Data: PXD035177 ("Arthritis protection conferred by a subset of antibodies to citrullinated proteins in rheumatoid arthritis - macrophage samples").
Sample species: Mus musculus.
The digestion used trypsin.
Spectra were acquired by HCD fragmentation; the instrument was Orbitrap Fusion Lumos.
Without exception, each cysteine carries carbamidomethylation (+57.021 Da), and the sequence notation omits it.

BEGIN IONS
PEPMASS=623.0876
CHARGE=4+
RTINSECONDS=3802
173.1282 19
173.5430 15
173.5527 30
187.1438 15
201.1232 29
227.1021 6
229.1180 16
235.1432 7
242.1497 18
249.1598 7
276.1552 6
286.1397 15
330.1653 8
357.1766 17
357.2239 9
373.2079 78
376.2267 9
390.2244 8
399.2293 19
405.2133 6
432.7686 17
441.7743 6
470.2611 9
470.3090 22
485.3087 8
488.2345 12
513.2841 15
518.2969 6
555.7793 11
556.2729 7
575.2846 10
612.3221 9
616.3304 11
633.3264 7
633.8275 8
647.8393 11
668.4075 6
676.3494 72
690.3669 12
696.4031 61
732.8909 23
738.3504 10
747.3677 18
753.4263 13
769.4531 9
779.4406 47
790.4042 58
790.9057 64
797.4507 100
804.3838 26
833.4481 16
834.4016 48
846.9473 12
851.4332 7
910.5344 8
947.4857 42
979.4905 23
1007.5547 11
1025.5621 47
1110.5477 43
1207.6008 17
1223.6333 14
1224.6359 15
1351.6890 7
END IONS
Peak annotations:
ion	m/z
a2	173.1282
b2	201.1232
internal PE	227.1021
internal ID	229.1180
internal LGA	242.1497
y2	276.1552
internal DLG	286.1397
internal TID	330.1653
internal DLGA	357.1766
b3	357.2239
y3	373.2079
b7-H2O++	390.2244
b7++	399.2293
internal GALY	405.2133
b4	470.3090
y4	488.2345
b9++	513.2841
y9++	555.7793
y10++	612.3221
y5	616.3304
y11++	647.8393
a6	668.4075
y12++	676.3494
b6	696.4031
y13++	732.8909
y6	747.3677
a7	769.4531
b7-H2O	779.4406
y14++	790.4042
y14++ M+1	790.9057
b7	797.4507
y7	834.4016
y15++	846.9473
b8	910.5344
y8	947.4857
b9-H2O	1007.5547
b9	1025.5621
y9	1110.5477
y10	1223.6333
y10 M+1	1224.6359
y12	1351.6890
Peptide: SIRLPETIDLGALYLSMKDPEK (almost certain, 99%)
Modifications: none
Error: -1.4 ppm
Intensity explained: 79%
Observed mass: 2488.321 Da
Order taken from the database: S1-I2, P5-E6, E21-K22